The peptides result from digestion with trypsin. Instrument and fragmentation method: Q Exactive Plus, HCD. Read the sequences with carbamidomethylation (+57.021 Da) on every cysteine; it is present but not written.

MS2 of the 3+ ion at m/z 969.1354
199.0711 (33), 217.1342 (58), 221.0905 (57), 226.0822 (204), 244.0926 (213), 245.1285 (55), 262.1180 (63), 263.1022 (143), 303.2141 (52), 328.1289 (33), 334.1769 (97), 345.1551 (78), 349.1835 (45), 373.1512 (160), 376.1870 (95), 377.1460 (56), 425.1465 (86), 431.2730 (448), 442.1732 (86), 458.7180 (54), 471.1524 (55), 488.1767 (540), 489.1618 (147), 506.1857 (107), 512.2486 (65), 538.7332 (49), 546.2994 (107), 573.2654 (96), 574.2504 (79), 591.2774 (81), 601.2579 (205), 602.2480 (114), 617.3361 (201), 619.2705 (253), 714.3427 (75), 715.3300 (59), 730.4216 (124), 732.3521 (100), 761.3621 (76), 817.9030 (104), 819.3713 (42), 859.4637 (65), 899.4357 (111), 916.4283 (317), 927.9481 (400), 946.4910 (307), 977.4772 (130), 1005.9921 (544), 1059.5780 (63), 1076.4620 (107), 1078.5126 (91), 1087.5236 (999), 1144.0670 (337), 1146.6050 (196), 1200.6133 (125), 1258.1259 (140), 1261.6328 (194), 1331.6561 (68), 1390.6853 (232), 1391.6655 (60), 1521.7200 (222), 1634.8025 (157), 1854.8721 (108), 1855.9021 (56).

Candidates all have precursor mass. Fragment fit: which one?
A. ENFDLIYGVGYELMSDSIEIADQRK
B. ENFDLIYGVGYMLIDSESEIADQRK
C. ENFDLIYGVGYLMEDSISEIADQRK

C (ENFDLIYGVGYLMEDSISEIADQRK). Matched b and y fragment ions: 24 for A, 24 for B and 29 for C.

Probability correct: 0.99
Interpreted peaks: y2 = 303.2141, y3 = 431.2730, y4 = 546.2994, y5 = 617.3361, y6 = 730.4216, y7 = 859.4637, y8 = 946.4910, y9 = 1059.5780, y10 = 1146.6050, y11 = 1261.6328, y12 = 1390.6853, y13 = 1521.7200, y13++ = 761.3621, y14 = 1634.8025, y14++ = 817.9030, y15++ = 899.4357, y16 = 1854.8721, y16++ = 927.9481, y17++ = 977.4772, y18++ = 1005.9921, y19++ = 1087.5236, y20++ = 1144.0670, y21++ = 1200.6133, y22++ = 1258.1259, y23++ = 1331.6561, b2 = 244.0926, b4 = 506.1857, b5 = 619.2705, b6 = 732.3521, y19-H2O++ = 1078.5126, b2-H2O = 226.0822, b3-H2O = 373.1512, b4-H2O = 488.1767, b4-NH3 = 489.1618, b5-H2O = 601.2579, b5-NH3 = 602.2480, b6-H2O = 714.3427, b6-NH3 = 715.3300, a5 = 591.2774, YG internal = 221.0905, NF internal = 262.1180, FD internal = 263.1022, IYG internal = 334.1769, FDL internal = 376.1870, NFD internal = 377.1460